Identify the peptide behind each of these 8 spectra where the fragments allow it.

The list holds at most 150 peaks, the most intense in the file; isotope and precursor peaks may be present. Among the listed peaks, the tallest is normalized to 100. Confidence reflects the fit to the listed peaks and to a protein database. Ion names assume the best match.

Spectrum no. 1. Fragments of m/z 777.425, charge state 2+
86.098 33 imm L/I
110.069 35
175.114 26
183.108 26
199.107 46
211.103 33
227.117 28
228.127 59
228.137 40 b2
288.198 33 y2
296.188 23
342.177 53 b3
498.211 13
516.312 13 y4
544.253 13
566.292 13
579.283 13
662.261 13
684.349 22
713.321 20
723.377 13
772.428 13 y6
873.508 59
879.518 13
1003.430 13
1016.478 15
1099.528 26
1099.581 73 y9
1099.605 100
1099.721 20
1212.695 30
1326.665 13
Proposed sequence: INNLPETQQEVLR, very strong, 99%
PTMs: none; Order not fixed by the main ion series: I1-N2, P5-T7, E10-V11, L12-R13

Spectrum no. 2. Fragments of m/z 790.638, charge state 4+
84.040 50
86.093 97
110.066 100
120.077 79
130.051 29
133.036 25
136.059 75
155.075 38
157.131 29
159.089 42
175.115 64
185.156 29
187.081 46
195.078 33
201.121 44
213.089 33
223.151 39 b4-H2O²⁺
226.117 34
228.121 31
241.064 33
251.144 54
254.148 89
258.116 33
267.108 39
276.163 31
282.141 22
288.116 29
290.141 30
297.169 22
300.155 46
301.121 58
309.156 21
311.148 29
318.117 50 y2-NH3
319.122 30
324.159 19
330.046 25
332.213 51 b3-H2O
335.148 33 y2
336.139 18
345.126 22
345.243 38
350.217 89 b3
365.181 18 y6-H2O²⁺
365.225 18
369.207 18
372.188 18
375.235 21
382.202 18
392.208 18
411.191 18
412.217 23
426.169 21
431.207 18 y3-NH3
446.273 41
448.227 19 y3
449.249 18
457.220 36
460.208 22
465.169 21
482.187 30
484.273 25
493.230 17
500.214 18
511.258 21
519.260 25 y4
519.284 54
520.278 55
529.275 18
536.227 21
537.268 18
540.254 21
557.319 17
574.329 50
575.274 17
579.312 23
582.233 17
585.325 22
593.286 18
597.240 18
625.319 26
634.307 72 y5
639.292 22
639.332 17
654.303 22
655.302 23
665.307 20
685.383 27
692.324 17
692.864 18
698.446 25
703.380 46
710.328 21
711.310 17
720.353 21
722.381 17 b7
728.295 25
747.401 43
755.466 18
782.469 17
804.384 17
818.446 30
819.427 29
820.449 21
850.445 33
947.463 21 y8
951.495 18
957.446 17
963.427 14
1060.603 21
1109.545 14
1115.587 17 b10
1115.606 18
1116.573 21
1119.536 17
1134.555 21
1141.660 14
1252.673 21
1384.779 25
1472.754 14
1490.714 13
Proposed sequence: VLHIGDSFFVHSEQLDTTDAEALDALC(+57.02)R, weak, 60%

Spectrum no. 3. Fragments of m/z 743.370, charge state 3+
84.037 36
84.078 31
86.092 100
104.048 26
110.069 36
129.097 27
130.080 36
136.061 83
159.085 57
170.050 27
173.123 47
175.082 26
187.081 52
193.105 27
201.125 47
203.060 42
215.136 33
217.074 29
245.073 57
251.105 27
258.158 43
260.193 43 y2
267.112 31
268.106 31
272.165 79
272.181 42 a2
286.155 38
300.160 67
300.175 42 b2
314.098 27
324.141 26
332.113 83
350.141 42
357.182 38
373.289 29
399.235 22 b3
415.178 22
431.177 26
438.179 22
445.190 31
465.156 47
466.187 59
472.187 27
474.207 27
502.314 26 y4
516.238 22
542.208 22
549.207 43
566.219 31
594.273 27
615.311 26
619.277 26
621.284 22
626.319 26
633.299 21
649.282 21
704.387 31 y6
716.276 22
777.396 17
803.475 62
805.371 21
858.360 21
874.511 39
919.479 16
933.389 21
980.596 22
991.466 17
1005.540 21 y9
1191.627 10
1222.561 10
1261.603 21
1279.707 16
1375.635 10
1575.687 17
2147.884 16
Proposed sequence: LWVASTDYTGEMAVSDEILK, strong, 90%
PTMs: none; Order not fixed by the main ion series: L1-W2, A4-E11, M12-V14, S15-D16, E17-I18, L19-K20

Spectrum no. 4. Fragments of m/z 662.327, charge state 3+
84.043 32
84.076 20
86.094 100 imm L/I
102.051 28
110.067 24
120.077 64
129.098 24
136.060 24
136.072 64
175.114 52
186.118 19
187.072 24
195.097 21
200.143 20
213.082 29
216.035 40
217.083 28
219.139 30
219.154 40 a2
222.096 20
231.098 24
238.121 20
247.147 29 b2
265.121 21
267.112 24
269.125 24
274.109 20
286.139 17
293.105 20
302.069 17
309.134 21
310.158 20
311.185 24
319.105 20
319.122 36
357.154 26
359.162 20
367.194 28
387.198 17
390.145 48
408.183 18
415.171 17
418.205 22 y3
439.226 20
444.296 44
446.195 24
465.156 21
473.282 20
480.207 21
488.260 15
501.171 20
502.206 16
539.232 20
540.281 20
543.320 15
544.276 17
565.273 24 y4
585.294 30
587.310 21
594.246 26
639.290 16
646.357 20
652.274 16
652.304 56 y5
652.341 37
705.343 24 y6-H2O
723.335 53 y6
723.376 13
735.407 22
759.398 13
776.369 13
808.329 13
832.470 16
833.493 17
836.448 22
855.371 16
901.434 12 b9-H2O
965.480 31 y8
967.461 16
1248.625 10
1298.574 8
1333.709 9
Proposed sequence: FVNLTTDGATELASFNER, strong, 90%
PTMs: none; Order not fixed by the main ion series: F1-V2, N3-T10, E11-L12, N16-R18

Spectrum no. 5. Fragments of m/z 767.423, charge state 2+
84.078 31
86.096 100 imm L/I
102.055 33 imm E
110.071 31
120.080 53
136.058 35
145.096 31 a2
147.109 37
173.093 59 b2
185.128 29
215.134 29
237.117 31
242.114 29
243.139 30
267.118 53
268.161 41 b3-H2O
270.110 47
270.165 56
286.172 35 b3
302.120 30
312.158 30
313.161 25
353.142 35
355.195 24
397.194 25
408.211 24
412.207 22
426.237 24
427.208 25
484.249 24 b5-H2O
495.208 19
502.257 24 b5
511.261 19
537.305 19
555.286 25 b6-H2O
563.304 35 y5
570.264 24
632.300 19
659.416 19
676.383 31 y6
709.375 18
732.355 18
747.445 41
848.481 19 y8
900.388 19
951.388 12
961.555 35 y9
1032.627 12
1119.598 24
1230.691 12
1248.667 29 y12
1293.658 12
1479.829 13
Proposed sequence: TAIESALTALESSLK, very strong, 99%
PTMs: none; Taxon: Klebsiella pneumoniae; Order not fixed by the main ion series: T1-A2, E4-S5, T8-A9, E11-K15

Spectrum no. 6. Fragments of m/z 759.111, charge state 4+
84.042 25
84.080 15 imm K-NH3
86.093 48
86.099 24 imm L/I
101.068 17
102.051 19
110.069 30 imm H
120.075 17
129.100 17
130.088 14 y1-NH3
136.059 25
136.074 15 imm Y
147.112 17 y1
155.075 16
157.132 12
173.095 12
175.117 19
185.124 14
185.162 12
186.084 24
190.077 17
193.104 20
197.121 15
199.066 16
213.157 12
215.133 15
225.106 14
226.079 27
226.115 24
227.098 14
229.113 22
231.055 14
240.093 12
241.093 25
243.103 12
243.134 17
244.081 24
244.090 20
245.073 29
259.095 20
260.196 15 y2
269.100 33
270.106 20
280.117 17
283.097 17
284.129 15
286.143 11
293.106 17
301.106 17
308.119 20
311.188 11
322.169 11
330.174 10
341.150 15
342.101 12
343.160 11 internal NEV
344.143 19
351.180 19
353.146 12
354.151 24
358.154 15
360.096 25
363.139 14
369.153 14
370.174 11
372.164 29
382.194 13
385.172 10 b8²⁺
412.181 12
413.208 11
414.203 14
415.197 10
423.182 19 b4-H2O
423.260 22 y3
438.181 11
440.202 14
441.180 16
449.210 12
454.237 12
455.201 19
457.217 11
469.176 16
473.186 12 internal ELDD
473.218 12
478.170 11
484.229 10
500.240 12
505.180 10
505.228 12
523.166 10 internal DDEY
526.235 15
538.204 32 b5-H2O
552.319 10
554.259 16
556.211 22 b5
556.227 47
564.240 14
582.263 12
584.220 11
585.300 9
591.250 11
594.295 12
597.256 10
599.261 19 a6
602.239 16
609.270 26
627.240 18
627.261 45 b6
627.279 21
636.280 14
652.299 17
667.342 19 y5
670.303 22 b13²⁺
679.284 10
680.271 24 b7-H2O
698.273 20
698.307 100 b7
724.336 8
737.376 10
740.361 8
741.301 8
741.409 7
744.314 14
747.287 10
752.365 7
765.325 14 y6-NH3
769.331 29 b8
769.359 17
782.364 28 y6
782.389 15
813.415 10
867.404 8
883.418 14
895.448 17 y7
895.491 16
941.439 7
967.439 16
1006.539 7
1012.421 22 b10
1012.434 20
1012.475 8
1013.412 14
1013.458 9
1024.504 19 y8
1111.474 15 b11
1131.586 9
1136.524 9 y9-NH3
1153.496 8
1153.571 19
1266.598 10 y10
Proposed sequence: HMTADAAANEVIDGQATALEELDDEYLK, strong, 90%
PTMs: none; Order not fixed by the main ion series: H1-D5, N9-E10, I12-D13, G14-A18, L19-E20, D24-E25

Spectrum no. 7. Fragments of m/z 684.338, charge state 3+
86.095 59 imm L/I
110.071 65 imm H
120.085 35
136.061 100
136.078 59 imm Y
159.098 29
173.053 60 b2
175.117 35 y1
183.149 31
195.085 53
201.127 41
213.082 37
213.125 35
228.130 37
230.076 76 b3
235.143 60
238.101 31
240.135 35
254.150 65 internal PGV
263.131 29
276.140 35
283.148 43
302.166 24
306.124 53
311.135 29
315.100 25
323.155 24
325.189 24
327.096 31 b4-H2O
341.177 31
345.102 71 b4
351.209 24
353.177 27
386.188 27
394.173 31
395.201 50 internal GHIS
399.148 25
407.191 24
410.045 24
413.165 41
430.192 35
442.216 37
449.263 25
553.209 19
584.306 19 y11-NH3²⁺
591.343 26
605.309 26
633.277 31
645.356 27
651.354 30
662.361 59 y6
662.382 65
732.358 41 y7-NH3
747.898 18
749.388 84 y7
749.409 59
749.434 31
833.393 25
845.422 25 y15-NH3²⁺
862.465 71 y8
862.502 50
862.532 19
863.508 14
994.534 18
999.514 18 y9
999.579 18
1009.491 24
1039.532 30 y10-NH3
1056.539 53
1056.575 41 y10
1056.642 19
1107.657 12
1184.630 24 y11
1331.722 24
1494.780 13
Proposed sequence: DGGDLVYFQGHISPGVYAR, very strong, 99%
PTMs: none; Order not fixed by the main ion series: D1-G2, L5-F8, P14-A18

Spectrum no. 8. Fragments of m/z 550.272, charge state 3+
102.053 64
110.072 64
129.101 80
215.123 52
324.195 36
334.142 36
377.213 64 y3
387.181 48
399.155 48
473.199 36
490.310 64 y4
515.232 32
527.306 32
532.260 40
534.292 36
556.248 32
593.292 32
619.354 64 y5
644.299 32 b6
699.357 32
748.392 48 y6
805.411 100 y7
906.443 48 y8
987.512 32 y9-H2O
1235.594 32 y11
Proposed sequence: VEGKDDVTGEELTTR, strong, 90%
PTMs: none; Taxon: Klebsiella pneumoniae; Order not fixed by the main ion series: V1-K4, T13-R15

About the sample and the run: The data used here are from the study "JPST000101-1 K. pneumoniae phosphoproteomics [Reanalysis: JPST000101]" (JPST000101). Sample organism: Klebsiella pneumoniae. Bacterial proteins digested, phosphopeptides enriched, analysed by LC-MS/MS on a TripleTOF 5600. The protease here was trypsin. The peptides were measured on TripleTOF 5600.